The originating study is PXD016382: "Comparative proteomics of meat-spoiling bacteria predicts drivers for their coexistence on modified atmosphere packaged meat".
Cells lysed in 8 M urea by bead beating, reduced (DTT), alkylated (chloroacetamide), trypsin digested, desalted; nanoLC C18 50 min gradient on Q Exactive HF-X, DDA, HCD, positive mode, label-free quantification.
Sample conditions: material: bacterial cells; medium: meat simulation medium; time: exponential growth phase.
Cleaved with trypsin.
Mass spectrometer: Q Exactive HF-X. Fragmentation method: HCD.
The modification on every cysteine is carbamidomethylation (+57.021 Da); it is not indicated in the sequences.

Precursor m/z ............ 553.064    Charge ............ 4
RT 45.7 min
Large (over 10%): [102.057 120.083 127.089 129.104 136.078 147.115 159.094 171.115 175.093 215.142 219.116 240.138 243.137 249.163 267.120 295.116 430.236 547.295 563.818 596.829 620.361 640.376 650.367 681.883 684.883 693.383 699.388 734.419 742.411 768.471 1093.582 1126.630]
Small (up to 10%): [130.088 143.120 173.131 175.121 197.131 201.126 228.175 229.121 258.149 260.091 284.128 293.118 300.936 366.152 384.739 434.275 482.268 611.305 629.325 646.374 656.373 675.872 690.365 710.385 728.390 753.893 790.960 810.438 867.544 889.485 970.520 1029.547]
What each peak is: 147.115 = y1 +K, 430.236 = y4 +PGE, 640.376 = y6 +PL, 768.471 = y7 +K, 384.739 = y7 2+, 867.544 = y8 +V, 434.275 = y8 2+, 1126.630 = y11 +GSD, 563.818 = y11 2+, 620.361 = y12 2+ +I, 684.883 = y13 2+ +E, 734.419 = y14 2+ +V, 790.960 = y15 2+ +I, 656.373 = y18 3+ +EEK, 699.388 = y19 3+ +E, 243.137 = b2 +LE, 629.325 = b5 +EEK, 742.411 = b6 +I, 970.520 = b8 +VE, 129.104 = y1-H2O, 130.088 = y1-NH3, 258.149 = y2-H2O, 675.872 = y13-H2O 2+, 215.142 = a2, 143.120 = internal-IG-CO, 171.115 = internal-IG, 201.126 = internal-VE-CO, 228.175 = internal-VK, 229.121 = internal-VE, 260.091 = internal-GSD, 284.128 = internal-PGE, 102.057 = Imm-E
Best candidate: LEEEKIVEIGSDVKPLPGEK
Certainty: very high, 99%
Explained intensity: 61%; Cleavages seen: 12 of 19; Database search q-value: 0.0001; Species: Brochothrix thermosphacta; Neutral mass: 2208.227 Da; Residues the ladder does not order: E3-K5, G10-D12, P15-L16, P17-E19